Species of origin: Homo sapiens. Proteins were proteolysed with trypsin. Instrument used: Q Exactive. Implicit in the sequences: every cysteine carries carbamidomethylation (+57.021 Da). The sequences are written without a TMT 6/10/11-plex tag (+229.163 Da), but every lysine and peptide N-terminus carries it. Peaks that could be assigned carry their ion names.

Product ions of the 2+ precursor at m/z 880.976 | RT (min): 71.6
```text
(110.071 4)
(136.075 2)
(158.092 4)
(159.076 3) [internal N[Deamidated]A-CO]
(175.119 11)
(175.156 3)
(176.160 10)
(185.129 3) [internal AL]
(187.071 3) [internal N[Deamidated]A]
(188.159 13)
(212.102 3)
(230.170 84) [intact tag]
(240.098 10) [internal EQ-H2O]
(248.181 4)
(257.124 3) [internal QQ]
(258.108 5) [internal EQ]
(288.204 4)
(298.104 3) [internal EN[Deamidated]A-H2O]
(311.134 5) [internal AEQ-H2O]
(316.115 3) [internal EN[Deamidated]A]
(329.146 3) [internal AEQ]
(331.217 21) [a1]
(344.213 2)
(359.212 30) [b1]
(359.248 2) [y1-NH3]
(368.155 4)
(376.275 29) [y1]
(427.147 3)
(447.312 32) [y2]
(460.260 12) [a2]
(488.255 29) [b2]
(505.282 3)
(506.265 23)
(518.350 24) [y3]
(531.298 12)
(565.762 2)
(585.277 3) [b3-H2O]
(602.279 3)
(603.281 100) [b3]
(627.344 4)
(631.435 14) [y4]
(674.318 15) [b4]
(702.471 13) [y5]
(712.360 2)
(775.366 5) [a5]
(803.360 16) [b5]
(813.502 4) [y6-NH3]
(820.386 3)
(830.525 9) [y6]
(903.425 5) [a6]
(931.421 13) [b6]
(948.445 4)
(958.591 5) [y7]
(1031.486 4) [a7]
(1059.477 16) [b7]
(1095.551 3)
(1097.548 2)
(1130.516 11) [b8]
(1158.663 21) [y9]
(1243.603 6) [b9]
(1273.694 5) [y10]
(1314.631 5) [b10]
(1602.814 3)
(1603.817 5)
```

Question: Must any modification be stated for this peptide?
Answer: The answer is yes: deamidation on N3.

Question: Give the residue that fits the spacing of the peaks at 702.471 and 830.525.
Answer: Gap 128.054: glutamine (Q), residue mass 128.059.

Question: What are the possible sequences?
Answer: EEN[Deamidated]AEQQALAAK (secure, 99%)

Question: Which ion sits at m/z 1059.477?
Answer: The ion b7 accounts for m/z 1059.477: the first 7 residues (EENAEQQ), charge 1+.

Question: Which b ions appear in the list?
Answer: b1, b2, b3, b4, b5, b6, b7, b8, b9 and b10.